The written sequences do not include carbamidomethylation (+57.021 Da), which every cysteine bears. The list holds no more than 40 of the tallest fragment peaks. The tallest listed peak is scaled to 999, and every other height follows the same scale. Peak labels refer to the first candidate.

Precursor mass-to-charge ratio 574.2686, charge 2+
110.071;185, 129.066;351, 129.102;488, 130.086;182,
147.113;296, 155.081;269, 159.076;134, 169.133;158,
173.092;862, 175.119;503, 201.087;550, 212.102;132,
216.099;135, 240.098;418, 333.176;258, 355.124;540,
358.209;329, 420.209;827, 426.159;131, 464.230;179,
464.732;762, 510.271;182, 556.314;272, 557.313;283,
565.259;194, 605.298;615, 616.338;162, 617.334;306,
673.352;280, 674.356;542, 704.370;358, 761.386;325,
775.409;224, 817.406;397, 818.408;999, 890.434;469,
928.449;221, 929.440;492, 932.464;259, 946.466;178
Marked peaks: 175.119: y1, 605.298: y5, 704.370: y6, 775.409: y7, 890.434: y8, 240.098: b2-H2O, 355.124: b3-H2O, 426.159: b4-H2O
Peptide: EQDAVNQSTR (secure)
Molecular formula: C44H74N16O20; Theoretical neutral mass: 1146.5265 Da; Mass error: -3.4 ppm; Explained intensity: 23%; Cleavages seen: 5 of 9; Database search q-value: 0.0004; Precursor neutral mass: 1146.523 Da
Probable second peptide in the scan: AEQGSGPVSGEK, charge 2, m/z 573.27; its peaks: 147.113: y1, 201.087: b2, 333.176: y3, 420.209: y4, 673.352: y7, 817.406: y9

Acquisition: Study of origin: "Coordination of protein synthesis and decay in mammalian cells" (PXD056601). Species: Mus musculus. The proteins underwent trypsin digestion. Run on Orbitrap Exploris 480, fragmented with HCD.